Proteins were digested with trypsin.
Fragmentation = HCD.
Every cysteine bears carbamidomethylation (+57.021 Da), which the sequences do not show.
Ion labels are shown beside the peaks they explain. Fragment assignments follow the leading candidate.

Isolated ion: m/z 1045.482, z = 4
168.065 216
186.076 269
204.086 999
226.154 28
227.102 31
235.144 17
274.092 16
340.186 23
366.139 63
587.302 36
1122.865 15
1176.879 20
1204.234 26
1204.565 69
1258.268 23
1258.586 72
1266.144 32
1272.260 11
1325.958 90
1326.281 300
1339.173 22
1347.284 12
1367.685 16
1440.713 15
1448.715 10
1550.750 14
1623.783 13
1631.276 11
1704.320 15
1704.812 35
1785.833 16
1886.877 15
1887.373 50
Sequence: not identified